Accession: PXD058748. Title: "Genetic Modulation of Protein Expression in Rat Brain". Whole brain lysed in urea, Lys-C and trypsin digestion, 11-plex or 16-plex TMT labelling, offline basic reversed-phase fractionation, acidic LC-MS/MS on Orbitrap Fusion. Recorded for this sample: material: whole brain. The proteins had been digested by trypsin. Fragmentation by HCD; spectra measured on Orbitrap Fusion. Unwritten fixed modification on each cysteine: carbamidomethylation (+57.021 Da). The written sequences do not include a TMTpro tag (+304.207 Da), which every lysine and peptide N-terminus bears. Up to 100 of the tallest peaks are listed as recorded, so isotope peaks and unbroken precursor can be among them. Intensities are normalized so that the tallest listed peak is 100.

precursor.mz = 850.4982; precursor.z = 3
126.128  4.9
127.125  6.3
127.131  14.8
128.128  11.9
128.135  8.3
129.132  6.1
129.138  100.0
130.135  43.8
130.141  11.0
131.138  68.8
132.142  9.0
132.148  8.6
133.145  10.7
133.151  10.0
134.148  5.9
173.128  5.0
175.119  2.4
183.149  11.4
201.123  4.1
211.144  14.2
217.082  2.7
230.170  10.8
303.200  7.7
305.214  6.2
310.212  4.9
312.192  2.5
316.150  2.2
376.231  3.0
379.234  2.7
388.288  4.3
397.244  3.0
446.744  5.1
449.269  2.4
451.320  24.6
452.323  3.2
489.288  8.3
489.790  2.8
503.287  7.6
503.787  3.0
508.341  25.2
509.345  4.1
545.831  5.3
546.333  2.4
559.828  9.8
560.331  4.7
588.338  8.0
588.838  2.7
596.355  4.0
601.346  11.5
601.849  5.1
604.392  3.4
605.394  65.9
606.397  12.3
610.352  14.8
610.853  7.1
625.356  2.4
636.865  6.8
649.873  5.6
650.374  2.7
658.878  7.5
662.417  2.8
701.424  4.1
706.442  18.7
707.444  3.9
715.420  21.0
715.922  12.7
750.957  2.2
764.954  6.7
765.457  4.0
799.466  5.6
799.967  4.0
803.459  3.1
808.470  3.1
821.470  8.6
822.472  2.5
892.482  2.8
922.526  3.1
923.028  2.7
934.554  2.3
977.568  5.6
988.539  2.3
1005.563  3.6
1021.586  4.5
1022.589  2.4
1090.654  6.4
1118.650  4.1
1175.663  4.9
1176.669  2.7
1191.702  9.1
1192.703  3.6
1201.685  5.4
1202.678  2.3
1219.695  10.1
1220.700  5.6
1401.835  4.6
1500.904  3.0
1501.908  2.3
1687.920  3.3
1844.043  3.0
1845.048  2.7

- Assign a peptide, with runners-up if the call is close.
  {"RESQSILTPLVSLDTPGK": 0.99}

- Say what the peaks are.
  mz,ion
129.138,reporter
131.138,reporter
605.394,y3
130.135,reporter
508.341,y2
451.320,y1
715.420,b10++
706.442,y4
127.131,reporter
610.352,b8++
211.144,int. PL
715.922,b10++ M+1
606.397,y3 M+1
128.128,reporter
601.346,b8-H2O++
183.149,int. PL-CO
130.141,reporter
133.145,reporter
1219.695,b8
133.151,reporter
559.828,b7++
1191.702,a8
132.142,reporter
132.148,reporter
821.470,y5
128.135,reporter
303.200,y3++
503.287,b6++
658.878,b9++
610.853,b8++ M+1
764.954,b11++
1090.654,a7
127.125,reporter
305.214,cleaved tag
129.132,reporter
134.148,reporter
649.873,b9-H2O++
799.466,b12-H2O++
1220.700,b8 M+1
977.568,a6
1201.685,b8-H2O
601.849,b8-H2O++ M+1
446.744,b5++
173.128,int. SI-CO
126.128,reporter
310.212,int. PLV
560.331,b7++ M+1
1021.586,y7
509.345,y2 M+1
1118.650,b7
201.123,int. SI
765.457,b11++ M+1
799.967,b12-H2O++ M+1
707.444,y4 M+1
1005.563,b6
1192.703,a8 M+1
452.323,y1 M+1
808.470,b12++
803.459,y5-H2O
922.526,b14++
503.787,b6++ M+1
1844.043,b14
397.244,int. PLVS
892.482,b5
923.028,b14++ M+1
650.374,b9-H2O++ M+1
1845.048,b14 M+1
217.082,int. ES
312.192,int. LTP
822.472,y5 M+1
1022.589,y7 M+1
625.356,int. PLVSLD
988.539,b6-NH3
934.554,y6
1202.678,b8-H2O M+1
316.150,int. SLD

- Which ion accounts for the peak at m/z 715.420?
  Peak m/z 715.420 -> b10++: the first 10 residues (RESQSILTPL), charge 2+.

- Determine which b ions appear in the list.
  b5, b6, b7, b8, b9, b10, b11, b12 and b14.